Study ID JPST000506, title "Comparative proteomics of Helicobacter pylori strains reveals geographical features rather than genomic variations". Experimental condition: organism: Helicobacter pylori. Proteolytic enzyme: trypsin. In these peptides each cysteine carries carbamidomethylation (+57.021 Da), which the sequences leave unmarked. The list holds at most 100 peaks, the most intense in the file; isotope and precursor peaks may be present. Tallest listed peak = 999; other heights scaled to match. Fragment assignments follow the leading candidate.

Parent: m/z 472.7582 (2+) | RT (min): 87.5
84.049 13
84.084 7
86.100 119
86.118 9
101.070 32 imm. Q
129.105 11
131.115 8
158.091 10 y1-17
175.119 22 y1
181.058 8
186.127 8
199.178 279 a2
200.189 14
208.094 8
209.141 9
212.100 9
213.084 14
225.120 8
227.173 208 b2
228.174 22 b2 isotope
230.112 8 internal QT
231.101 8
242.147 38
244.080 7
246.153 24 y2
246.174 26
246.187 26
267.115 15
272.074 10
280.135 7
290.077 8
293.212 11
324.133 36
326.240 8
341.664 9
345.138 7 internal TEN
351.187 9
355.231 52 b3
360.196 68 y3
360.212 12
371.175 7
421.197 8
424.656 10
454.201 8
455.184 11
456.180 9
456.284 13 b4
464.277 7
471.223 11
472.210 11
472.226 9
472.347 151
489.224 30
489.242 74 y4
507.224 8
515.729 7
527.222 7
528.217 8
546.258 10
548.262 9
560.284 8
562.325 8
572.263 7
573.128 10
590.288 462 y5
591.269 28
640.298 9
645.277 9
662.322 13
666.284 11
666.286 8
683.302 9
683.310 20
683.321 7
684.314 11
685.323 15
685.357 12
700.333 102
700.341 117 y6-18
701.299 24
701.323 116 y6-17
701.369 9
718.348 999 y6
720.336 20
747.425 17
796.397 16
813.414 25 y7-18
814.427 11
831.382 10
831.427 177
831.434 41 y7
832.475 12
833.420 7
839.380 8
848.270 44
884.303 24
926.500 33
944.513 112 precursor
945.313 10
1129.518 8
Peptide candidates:
1) ILQTENAR (prob. 0.99)
PTMs: none
Elemental formula: C39H69N13O14
Calculated monoisotopic mass: 943.5087 Da
Bonds covered: 7 of 7
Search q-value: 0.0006
Measured neutral mass: 943.502 Da